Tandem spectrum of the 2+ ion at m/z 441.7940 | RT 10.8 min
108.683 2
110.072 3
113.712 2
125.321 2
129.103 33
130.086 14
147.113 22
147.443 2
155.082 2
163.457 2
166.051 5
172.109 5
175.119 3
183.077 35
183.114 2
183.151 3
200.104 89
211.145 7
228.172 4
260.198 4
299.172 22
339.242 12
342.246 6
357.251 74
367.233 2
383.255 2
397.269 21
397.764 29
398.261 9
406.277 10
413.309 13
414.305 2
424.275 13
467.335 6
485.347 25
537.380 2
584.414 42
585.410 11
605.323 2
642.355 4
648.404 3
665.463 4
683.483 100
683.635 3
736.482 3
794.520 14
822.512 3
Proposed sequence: AQVVKPLK
Assignment confidence: almost certain
Modified residues: none
Chemical formula: C41H75N11O10
Backbone bonds with an ion: 7 of 7
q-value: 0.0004
Source protein: Heterodisulfide reductase subunit B (SAMN02745219_00921, A0A1M6DIG8)
Precursor neutral mass: 881.573 Da
Stretches of unproven order: none
Assignments: 683.483 y6 | 200.104 b2 | 357.251 y3 | 584.414 y5 | 183.077 b2-NH3 | 129.103 y1-H2O | 397.764 y7-NH3²⁺ | 485.347 y4 | 299.172 b3 | 147.113 y1 | 794.520 y7-NH3 | 130.086 y1-NH3 | 339.242 y3-H2O | 406.277 y7²⁺ | 211.145 internal PL | 467.335 y4-H2O | 342.246 y6²⁺ | 172.109 a2 | 228.172 internal VK | 260.198 y2 | 183.151 internal PL-CO

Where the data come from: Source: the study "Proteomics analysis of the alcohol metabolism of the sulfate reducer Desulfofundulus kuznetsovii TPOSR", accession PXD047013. The sample material stems from Desulfofundulus sp. TPOSR. Sample details: strain: TPOSR (DSM 110707); genome: GCF_011393055.1; material: cells; treatment: lactate (20 mM) as electron donor; time: mid-exponential phase. The proteins underwent trypsin digestion. MS2 spectra: HCD, acquired on Orbitrap Exploris 480.